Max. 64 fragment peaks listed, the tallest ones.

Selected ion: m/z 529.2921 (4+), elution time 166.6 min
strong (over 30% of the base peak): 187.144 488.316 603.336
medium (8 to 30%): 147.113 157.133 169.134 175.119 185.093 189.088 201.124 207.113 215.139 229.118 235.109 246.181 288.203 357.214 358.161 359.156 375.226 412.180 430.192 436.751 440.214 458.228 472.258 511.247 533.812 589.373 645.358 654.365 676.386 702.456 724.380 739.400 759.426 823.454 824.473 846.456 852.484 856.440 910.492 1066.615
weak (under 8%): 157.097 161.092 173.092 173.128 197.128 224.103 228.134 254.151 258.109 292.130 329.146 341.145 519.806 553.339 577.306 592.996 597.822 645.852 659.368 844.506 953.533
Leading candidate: TID[Carbamidomethyl]ALMKLDLPSGVDIEVK (outside chance); [Carbamidomethyl]-TIDALMKLDLPSGVDIEVK (outside chance)
Marked peaks for the first candidate:
  147.113 y1
  157.097 int(GV)
  185.093 int(PS)
  187.144 a2
  197.128 b2-18
  201.124 int(LD-28)
  215.139 b2
  229.118 int(LD)
  246.181 y2
  357.214 y3-18
  358.161 int(DIE)
  359.156 int(SGVD)
  375.226 y3
  440.214 b4-18
  458.228 b4
  603.336 y5
  759.426 y7
  846.456 y8

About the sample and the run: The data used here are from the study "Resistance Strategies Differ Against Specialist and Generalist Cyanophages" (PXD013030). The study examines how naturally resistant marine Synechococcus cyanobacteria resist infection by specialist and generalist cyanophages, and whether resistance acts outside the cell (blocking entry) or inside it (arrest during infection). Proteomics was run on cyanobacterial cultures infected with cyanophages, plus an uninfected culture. Recorded for this sample: organism: Synechococcus; treatment: cyanophage infection. Proteins were digested with trypsin. Setup: Q Exactive, HCD.